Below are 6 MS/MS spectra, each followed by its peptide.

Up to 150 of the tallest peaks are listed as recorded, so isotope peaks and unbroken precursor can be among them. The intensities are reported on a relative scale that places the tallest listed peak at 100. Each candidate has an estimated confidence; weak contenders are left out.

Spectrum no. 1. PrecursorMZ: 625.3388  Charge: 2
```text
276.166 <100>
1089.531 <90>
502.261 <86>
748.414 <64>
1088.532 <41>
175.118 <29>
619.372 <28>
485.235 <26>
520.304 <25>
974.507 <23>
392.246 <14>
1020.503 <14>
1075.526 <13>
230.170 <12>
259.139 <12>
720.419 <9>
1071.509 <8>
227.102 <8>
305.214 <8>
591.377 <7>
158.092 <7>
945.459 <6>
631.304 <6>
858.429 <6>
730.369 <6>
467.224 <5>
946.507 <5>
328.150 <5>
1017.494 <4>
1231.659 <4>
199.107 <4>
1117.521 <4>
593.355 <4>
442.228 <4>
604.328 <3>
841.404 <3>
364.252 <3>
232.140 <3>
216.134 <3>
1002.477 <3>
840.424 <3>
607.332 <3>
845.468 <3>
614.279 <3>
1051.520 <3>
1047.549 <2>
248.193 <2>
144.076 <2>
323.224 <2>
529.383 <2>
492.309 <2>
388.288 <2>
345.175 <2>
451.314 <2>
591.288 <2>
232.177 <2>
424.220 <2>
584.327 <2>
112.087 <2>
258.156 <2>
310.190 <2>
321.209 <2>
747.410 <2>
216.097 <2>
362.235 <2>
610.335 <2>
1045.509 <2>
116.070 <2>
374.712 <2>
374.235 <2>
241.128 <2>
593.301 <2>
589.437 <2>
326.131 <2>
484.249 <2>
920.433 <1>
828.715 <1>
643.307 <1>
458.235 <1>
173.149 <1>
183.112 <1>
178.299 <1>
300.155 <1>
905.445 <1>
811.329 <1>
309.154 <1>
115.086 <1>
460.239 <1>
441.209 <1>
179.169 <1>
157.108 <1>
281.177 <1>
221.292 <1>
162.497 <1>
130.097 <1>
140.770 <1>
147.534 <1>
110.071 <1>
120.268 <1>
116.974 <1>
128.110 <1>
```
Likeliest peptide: (tmtpro)-SQVEPETR (0.99)
Modified residues: a TMTpro tag on the N-terminus
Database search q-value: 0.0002
Matched peaks: y_2 at 276.17 | y_4 at 502.26 | b_4 at 748.41 | y_1 at 175.12 | b_3 at 619.37 | y_4-NH3 at 485.24 | b_2 at 520.30 | b_6 at 974.51 | b_1 at 392.25 | y_2-NH3 at 259.14 | a_4 at 720.42 | EP internal at 227.10 | whole tag at 305.21 | a_3 at 591.38 | y_1-NH3 at 158.09 | y_5 at 631.30 | y_7 at 858.43 | y_6 at 730.37 | a_6 at 946.51 | PET internal at 328.15 | EP-CO internal at 199.11 | y_7-NH3 at 841.40 | a_1 at 364.25 | y_7-H2O at 840.42 | b_5 at 845.47 | y_5-NH3 at 614.28 | a_2 at 492.31 | Imm-R-NH3 at 112.09 | y_2-H2O at 258.16 | y_4-H2O at 484.25 | y_1-H2O at 157.11

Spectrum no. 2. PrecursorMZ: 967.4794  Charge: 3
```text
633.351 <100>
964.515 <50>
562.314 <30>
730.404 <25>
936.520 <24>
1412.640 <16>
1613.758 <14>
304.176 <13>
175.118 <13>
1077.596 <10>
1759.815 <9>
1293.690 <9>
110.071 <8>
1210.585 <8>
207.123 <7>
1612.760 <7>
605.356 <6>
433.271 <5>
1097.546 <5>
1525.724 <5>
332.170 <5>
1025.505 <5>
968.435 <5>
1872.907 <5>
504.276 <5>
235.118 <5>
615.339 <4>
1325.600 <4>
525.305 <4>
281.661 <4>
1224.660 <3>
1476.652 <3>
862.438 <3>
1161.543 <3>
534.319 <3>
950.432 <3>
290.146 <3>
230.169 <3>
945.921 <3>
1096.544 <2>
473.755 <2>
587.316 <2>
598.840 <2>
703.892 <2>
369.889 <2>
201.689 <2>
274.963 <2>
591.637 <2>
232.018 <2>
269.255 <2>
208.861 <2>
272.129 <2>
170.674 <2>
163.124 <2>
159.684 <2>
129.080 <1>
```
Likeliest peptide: (tmtpro)-QEAPPHIFSISDNAYQFM(ox)LTDR (0.99)
Modified residues: a TMTpro tag on the N-terminus and oxidation on M18
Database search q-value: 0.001
Matched peaks: b_3 at 633.35 | b_6 at 964.52 | b_2 at 562.31 | b_4 at 730.40 | a_6 at 936.52 | y_12-CH4SO at 1412.64 | y_1 at 175.12 | b_7 at 1077.60 | y_15-CH4SO at 1759.82 | b_9-H2O at 1293.69 | Imm-H at 110.07 | y_10-CH4SO at 1210.59 | PH-CO internal at 207.12 | y_14-CH4SO at 1612.76 | a_3 at 605.36 | b_1 at 433.27 | y_13-CH4SO at 1525.72 | PPH internal at 332.17 | y_8-CH4SO at 1025.51 | y_16-CH4SO at 1872.91 | y_4 at 504.28 | PH internal at 235.12 | b_3-H2O at 615.34 | y_11-CH4SO at 1325.60 | b_8 at 1224.66 | b_13-NH3^2+ at 862.44 | y_20-NH3^2+ at 1161.54 | a_2 at 534.32 | y_2 at 290.15 | y_9-CH4SO at 1096.54 | b_6-H2O^2+ at 473.76 | y_5-CH4SO at 587.32 | b_10-H2O^2+ at 703.89

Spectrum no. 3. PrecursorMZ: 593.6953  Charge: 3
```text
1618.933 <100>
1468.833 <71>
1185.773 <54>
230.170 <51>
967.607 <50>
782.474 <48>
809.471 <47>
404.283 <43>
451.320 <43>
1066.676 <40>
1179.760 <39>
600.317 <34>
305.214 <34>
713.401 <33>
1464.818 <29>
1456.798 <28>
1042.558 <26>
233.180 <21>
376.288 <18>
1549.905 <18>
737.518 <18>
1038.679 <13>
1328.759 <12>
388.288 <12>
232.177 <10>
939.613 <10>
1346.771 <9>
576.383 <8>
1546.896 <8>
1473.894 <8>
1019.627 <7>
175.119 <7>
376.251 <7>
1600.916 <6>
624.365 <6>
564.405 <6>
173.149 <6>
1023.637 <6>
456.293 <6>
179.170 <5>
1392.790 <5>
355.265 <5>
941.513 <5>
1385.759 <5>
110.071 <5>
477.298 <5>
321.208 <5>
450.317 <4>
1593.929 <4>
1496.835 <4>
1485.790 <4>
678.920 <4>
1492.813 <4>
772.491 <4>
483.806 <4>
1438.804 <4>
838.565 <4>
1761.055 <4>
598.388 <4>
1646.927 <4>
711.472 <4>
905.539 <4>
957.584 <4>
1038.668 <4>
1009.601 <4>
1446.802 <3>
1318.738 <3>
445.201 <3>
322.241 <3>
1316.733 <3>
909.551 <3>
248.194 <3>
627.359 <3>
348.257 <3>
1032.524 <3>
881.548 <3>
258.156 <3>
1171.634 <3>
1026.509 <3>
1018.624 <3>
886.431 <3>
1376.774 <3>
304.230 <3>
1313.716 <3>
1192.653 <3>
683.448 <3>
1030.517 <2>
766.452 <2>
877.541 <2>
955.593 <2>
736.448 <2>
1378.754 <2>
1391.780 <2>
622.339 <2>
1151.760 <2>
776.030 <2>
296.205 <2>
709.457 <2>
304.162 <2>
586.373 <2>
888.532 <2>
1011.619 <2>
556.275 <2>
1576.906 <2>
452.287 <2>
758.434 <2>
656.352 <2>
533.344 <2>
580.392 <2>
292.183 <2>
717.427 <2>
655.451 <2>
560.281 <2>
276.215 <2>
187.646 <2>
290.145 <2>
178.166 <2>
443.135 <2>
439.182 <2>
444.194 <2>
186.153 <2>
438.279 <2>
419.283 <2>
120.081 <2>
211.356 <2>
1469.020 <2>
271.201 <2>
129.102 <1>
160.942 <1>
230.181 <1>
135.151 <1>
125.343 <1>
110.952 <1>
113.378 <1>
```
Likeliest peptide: [+304.2071]-K[+304.2071]TEVLC[+45.9877]K[+304.2071] (0.90)
Matched peaks: b_3 at 967.61 | y_1 at 451.32 | b_4 at 1066.68 | b_5 at 1179.76 | y_2 at 600.32 | whole tag at 305.21 | y_3 at 713.40 | y_6 at 1042.56 | b_1 at 737.52 | a_4 at 1038.68 | b_6 at 1328.76 | a_3 at 939.61 | y_5 at 941.51 | b_2 at 838.57 | a_5 at 1151.76 | tag reporter at 135.15

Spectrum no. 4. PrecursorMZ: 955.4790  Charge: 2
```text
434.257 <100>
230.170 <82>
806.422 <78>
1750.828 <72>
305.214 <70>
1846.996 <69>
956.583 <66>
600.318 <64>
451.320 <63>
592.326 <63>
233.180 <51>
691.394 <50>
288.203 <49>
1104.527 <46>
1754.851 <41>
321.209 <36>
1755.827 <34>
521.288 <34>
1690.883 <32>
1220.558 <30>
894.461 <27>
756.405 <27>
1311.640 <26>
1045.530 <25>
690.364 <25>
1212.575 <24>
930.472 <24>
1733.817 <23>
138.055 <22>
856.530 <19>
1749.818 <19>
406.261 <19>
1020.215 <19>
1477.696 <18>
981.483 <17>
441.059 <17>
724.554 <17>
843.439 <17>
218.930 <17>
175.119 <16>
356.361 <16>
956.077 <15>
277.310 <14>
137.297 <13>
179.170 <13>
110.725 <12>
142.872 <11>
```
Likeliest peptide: [+304.2071]-ESAVDSSSSGVC[+45.9877]K[+304.2071] (0.90)
Matched peaks: b_1 at 434.26 | b_5 at 806.42 | whole tag at 305.21 | y_2 at 600.32 | y_1 at 451.32 | b_3 at 592.33 | b_4 at 691.39 | y_8 at 1104.53 | b_2 at 521.29 | y_4 at 756.41 | y_6 at 930.47 | a_1 at 406.26 | y_5 at 843.44

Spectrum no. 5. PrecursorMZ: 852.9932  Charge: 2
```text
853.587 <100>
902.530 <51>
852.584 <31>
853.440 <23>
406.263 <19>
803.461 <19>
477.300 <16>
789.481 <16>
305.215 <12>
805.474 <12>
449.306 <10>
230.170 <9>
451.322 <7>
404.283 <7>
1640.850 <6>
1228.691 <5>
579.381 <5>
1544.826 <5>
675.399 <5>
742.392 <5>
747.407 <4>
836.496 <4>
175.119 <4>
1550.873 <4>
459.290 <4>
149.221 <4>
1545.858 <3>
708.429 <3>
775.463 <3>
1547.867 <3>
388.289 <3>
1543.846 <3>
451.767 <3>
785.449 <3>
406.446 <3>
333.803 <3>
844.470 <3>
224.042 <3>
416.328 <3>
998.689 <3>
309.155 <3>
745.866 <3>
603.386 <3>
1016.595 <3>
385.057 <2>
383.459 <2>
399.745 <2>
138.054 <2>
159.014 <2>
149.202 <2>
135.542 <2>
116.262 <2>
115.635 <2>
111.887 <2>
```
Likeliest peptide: (tmtpro)-TAPTQPPEQK(tmtpro) (0.99)
Modified residues: a TMTpro tag on the N-terminus and a TMTpro tag on K10
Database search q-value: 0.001
Matched peaks: y_5 at 902.53 | b_1 at 406.26 | b_5 at 803.46 | b_2 at 477.30 | whole tag at 305.22 | y_4 at 805.47 | a_2 at 449.31 | y_1 at 451.32 | y_8 at 1228.69 | y_2 at 579.38 | b_4 at 675.40 | b_2-H2O at 459.29 | y_3 at 708.43 | a_5 at 775.46 | y_5^2+ at 451.77 | b_5-H2O at 785.45

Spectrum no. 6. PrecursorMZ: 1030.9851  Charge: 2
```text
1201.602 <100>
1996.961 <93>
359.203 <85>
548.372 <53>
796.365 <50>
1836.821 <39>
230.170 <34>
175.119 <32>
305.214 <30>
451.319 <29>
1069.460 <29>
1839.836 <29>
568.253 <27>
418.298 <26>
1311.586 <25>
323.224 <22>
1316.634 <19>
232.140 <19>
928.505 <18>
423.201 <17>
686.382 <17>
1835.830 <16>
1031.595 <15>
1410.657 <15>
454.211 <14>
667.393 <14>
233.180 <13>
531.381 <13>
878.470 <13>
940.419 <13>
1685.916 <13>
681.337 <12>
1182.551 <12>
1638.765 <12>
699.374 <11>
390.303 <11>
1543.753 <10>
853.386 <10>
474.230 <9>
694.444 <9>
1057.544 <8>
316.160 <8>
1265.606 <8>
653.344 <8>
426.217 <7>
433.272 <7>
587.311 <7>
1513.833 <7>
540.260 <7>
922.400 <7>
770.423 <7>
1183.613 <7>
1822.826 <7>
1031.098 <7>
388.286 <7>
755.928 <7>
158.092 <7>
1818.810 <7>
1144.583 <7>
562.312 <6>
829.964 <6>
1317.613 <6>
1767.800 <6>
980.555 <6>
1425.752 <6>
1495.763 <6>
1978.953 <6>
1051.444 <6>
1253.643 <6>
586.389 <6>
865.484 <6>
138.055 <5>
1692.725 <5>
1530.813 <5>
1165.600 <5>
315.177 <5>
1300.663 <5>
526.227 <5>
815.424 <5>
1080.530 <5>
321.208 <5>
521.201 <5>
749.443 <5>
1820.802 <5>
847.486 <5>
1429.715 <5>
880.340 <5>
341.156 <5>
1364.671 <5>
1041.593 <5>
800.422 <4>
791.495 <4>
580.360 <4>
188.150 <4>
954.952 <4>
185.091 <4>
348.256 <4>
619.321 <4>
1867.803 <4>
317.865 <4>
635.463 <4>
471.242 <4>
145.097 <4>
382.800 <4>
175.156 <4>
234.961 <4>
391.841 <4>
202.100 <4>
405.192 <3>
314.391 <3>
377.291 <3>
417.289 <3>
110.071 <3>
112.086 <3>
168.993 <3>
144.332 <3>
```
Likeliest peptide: [+304.2071]-C[+45.9877]NLDGSELEVIDTM[+15.9949]R (0.90)
Matched peaks: y_11-CH4SO at 1201.60 | y_3-CH4SO at 359.20 | b_4 at 796.37 | y_1 at 175.12 | whole tag at 305.21 | b_7 at 1069.46 | b_2 at 568.25 | b_9 at 1311.59 | y_12-CH4SO at 1316.63 | y_8-CH4SO at 928.51 | y_3 at 423.20 | y_6-CH4SO at 686.38 | b_10 at 1410.66 | b_1 at 454.21 | b_6 at 940.42 | b_3 at 681.34 | b_8 at 1182.55 | b_12 at 1638.77 | y_14-CH4SO at 1543.75 | b_5 at 853.39 | y_4-CH4SO at 474.23 | y_9-CH4SO at 1057.54 | y_11 at 1265.61 | a_3 at 653.34 | a_1 at 426.22 | y_5-CH4SO at 587.31 | a_2 at 540.26 | b_6-H2O at 922.40 | y_1-NH3 at 158.09 | y_10-CH4SO at 1144.58 | b_7-H2O at 1051.44 | y_7-CH4SO at 815.42 | y_4-NH3 at 521.20 | y_13-CH4SO at 1429.72 | ELEV internal at 471.24 | y_3-H2O at 405.19 | Imm-R-NH3 at 112.09

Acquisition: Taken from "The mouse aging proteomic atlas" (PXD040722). Source species: Mus musculus. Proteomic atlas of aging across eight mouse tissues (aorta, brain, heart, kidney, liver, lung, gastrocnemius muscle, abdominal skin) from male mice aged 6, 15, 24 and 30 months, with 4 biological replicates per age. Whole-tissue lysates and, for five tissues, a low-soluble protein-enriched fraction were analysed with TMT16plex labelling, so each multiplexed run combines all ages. Proteolysis: trypsin. Tandem mass spectra were obtained on Orbitrap Fusion Lumos.